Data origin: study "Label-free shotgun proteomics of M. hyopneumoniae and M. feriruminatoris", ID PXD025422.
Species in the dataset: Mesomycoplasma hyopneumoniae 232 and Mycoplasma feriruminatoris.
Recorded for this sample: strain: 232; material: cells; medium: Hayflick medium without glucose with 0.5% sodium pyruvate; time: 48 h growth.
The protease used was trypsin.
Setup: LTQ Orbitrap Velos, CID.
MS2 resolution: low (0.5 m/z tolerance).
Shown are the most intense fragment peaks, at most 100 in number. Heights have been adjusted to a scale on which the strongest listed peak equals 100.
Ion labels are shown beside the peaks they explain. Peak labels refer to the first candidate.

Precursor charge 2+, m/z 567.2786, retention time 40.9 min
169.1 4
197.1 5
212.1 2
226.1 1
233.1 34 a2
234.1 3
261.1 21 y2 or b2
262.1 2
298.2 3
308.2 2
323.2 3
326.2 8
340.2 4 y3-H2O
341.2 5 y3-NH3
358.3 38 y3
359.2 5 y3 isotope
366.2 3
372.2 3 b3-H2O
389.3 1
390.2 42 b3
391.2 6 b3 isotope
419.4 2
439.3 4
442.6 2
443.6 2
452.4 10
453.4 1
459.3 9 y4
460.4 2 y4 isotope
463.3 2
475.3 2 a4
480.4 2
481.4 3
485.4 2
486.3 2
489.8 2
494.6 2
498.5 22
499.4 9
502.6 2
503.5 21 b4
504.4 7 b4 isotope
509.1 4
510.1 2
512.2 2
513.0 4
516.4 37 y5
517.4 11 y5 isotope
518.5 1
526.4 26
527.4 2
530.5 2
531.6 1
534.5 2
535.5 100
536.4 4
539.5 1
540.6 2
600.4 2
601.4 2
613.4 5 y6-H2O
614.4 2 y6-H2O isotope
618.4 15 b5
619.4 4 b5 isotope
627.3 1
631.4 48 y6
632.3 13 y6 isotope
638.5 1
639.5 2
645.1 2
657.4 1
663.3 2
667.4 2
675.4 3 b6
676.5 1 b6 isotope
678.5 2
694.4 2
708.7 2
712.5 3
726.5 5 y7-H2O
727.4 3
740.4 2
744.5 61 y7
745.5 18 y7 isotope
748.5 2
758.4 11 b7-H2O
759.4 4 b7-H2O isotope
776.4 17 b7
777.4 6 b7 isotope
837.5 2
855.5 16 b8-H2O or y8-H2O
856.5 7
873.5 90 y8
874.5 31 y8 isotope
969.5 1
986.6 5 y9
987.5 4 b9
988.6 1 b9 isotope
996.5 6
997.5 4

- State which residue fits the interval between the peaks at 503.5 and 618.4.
  Gap of 114.9 observed, consistent with residue mass 115.0 for aspartate (D).

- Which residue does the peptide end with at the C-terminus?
  Lysine, symbol K.

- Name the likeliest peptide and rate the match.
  {"M[+15.9949]IELDGTPNK": "99%"}

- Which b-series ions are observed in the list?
  b3, b4, b5, b6, b7 and b9.

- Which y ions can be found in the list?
  y3, y4, y5, y6, y7, y8 and y9.